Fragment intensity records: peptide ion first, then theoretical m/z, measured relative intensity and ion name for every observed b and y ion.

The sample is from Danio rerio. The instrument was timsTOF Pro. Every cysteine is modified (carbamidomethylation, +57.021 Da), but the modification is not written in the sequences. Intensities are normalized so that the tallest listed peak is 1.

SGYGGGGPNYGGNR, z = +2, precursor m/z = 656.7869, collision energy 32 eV
> 308.124	0.50 b3
> 346.183	0.22 y3
> 365.146	0.80 b4
> 403.205	1.00 y4
> 479.188	0.10 b6
> 536.210	0.57 b7
> 566.268	0.83 y5
> 680.311	0.52 y6
> 747.306	0.10 b9
> 777.364	0.76 y7
> 834.385	0.61 y8
> 891.407	0.53 y9
> 910.369	0.10 b10
> 948.428	0.58 y10
> 1005.450	0.65 y11

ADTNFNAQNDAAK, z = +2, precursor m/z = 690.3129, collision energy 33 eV
> 288.119	0.16 b3
> 289.187	0.38 y3
> 402.162	0.17 b4
> 404.214	1.00 y4
> 518.257	0.08 y5
> 549.230	0.27 b5
> 646.315	0.38 y6
> 663.273	0.52 b6
> 717.353	0.15 y7
> 734.310	0.24 b7
> 831.396	0.22 y8
> 862.369	0.15 b8
> 976.412	0.07 b9
> 978.464	0.08 y9
> 1092.507	0.08 y10
> 1162.476	0.23 b11
> 1193.555	0.08 y11

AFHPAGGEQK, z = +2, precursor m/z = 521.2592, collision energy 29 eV
> 275.171	0.02 y2
> 356.172	0.41 b3
> 404.214	0.03 y3
> 453.224	0.18 b4
> 461.235	0.08 y4
> 518.257	0.23 y5
> 524.262	0.14 b5
> 581.283	0.09 b6
> 589.294	0.46 y6
> 638.305	0.09 b7
> 686.347	1.00 y7
> 767.347	0.16 b8
> 823.406	0.04 y8
> 895.406	0.15 b9

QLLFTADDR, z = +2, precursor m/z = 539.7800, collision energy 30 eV
> 242.150	0.22 b2
> 290.146	0.22 y2
> 355.234	0.21 b3
> 405.173	0.04 y3
> 476.210	0.38 y4
> 502.302	0.04 b4
> 577.258	1.00 y5
> 603.350	0.04 b5
> 724.326	0.74 y6
> 789.414	0.21 b7
> 837.410	0.35 y7
> 904.441	0.07 b8
> 950.494	0.05 y8

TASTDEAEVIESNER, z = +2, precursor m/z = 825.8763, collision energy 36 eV
> 418.204	0.44 y3
> 476.199	0.55 b5
> 505.237	0.35 y4
> 605.241	0.60 b6
> 634.279	0.75 y5
> 676.278	0.87 b7
> 747.363	1.00 y6
> 805.321	0.16 b8
> 846.432	0.80 y7
> 904.389	0.47 b9
> 975.474	0.44 y8
> 1017.474	0.16 b10
> 1046.511	0.25 y9
> 1146.516	0.16 b11
> 1175.554	0.71 y10
> 1233.548	0.36 b12

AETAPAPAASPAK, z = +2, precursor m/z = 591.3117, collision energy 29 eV
> 201.087	0.10 b2
> 302.135	0.33 b3
> 315.203	0.08 y3
> 373.172	0.21 b4
> 402.235	0.06 y4
> 470.225	0.08 b5
> 473.272	0.06 y5
> 541.262	0.03 b6
> 544.309	0.06 y6
> 641.362	0.35 y7
> 709.352	0.05 b8
> 712.399	0.16 y8
> 780.389	0.03 b9
> 809.452	1.00 y9
> 880.489	0.11 y10
> 981.536	0.12 y11

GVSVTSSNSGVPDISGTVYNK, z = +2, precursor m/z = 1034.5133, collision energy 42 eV
> 244.129	0.63 b3
> 261.156	0.71 y2
> 343.198	0.61 b4
> 424.219	0.51 y3
> 444.245	0.87 b5
> 523.287	0.37 y4
> 531.277	0.31 b6
> 618.309	0.22 b7
> 624.335	0.36 y5
> 681.357	0.45 y6
> 732.352	0.46 b8
> 768.389	1.00 y7
> 819.384	0.46 b9
> 876.406	0.29 b10
> 975.474	0.72 b11
> 996.500	0.64 y9
> 1072.527	0.13 b12
> 1093.552	0.31 y10
> 1192.621	0.11 y11
> 1300.638	0.35 b14
> 1336.674	0.11 y13

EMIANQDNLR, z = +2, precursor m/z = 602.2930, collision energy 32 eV
> 261.090	0.28 b2
> 288.203	0.25 y2
> 374.174	0.49 b3
> 402.246	0.83 y3
> 445.212	0.14 b4
> 517.273	1.00 y4
> 645.331	0.61 y5
> 759.374	0.47 y6
> 830.411	0.88 y7
> 943.496	0.29 y8